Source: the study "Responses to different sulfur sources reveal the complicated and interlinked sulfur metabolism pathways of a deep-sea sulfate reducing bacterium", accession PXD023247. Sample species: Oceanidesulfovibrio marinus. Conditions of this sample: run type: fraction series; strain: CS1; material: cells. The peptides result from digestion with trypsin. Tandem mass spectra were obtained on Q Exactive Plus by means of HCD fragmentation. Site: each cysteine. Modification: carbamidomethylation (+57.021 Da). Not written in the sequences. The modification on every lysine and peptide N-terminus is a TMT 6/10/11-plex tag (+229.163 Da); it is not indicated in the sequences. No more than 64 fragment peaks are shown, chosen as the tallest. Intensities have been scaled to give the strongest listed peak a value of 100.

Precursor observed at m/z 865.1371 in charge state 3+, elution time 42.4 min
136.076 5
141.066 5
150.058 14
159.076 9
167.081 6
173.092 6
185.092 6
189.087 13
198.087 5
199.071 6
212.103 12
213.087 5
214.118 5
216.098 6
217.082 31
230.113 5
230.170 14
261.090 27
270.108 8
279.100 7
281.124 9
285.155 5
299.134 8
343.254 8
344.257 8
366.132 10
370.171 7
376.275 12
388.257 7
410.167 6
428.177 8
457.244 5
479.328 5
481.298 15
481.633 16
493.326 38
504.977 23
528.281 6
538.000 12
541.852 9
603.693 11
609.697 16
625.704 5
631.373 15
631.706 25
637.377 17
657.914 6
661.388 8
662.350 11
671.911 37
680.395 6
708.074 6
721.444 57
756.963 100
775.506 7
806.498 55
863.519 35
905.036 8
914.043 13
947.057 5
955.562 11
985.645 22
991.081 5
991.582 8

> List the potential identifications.
STKPLPPYVAVNTTAGTASEM [0.99]

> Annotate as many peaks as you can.
136.076 immonium Y, 141.066 GT-H2O internal, 150.058 y1, 159.076 GT internal, 173.092 TA internal, 189.087 SE-CO internal, 198.087 NT-H2O internal, 199.071 SE-H2O internal, 212.103 TAG-H2O internal, 214.118 VN internal, 216.098 NT internal, 217.082 SE internal, 230.113 TAG internal, 230.170 cleaved tag, 261.090 y2-H2O, 279.100 y2, 285.155 AVN internal, 366.132 y3, 388.257 b3(2+), 457.244 PPYV internal, 493.326 b5(2+), 528.281 PPYVA internal, 541.852 b6(2+), 671.911 b8(2+), 721.444 b9(2+), 756.963 b10(2+), 775.506 b3, 806.498 b11(2+), 863.519 b12(2+), 905.036 b13-H2O(2+), 914.043 b13(2+), 955.562 b14-H2O(2+), 985.645 b5, 991.081 b15-H2O(2+), 991.582 b15-H2O(2+) 13C

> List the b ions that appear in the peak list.
b3, b5, b6, b8, b9, b10, b11, b12 and b13.

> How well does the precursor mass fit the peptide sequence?
The calculated value is m/z 865.1364, and the resulting error is +0.8 ppm.

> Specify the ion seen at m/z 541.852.
Identity of m/z 541.852: b6(2+) - the first 6 residues (STKPLP), charge 2+.